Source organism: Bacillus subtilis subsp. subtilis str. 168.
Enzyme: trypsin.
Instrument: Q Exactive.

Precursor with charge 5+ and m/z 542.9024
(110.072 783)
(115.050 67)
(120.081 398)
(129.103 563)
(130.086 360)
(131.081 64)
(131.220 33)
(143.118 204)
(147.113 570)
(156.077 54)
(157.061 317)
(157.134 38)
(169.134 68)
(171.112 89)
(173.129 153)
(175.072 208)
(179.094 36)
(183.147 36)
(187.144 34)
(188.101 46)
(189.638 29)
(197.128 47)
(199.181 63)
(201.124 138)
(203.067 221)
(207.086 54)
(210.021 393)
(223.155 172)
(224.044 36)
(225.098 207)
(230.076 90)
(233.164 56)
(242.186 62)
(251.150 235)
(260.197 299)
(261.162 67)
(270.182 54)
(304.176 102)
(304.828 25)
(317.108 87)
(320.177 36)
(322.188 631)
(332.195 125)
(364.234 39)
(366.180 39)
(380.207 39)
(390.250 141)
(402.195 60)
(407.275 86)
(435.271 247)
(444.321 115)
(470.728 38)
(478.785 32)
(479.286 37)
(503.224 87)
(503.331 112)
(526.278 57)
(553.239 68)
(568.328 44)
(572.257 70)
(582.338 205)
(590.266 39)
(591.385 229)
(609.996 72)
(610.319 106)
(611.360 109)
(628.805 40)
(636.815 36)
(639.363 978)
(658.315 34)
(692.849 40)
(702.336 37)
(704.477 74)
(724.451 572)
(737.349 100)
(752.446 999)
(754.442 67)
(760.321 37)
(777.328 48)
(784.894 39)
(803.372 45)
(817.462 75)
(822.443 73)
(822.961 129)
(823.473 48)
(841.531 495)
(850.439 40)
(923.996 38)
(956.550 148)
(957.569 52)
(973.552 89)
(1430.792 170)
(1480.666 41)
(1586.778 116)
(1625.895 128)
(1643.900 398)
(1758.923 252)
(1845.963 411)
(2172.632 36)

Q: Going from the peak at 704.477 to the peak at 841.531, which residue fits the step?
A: The separation is 137.054, consistent with histidine (H) at residue mass 137.059.

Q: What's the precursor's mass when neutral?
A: By the relation M = (m/z − 1.00728) × 5, M is 2709.476 Da.

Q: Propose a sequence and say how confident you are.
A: ALHLFGLLSDGGVHSHIN(deam)HLFALLK
Match probability: 0.99
Competing matches: nothing close

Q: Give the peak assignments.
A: 110.072 -> imm. H, 115.050 -> int GG, 120.081 -> imm. F, 129.103 -> y1-H2O, 130.086 -> y1-NH3, 143.118 -> int GL-CO, 147.113 -> y1, 157.134 -> a2, 171.112 -> int GL, 173.129 -> int LS-CO, 175.072 -> int SD-CO, 187.144 -> y3^2, 201.124 -> int LS, 203.067 -> int SD, 207.086 -> int HS-H2O, 223.155 -> int LH-CO, 225.098 -> int HS, 230.076 -> int DGG, 233.164 -> int LF-CO, 242.186 -> y2-H2O, 251.150 -> int LH, 260.197 -> y2, 261.162 -> int LF, 304.176 -> b3-H2O, 317.108 -> int SDGG, 322.188 -> b3, 332.195 -> int LFA, 364.234 -> int LHL, 366.180 -> int HIN(deam), 407.275 -> a4, 435.271 -> b4, 444.321 -> y4, 478.785 -> y8^2, 479.286 -> y8^2+i, 582.338 -> b5, 591.385 -> y5, 639.363 -> b6, 704.477 -> y6, 724.451 -> a7, 752.446 -> b7, 822.443 -> y15^2, 841.531 -> y7, 956.550 -> y8, 1430.792 -> y12, 1625.895 -> y15-H2O, 1643.900 -> y15, 1758.923 -> y16, 1845.963 -> y17

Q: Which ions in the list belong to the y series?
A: y1, y2, y3, y4, y5, y6, y7, y8, y12, y15, y16 and y17.

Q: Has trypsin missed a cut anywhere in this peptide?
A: There are none.

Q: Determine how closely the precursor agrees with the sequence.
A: Theory gives m/z 542.9024; the error is then 0.0 ppm.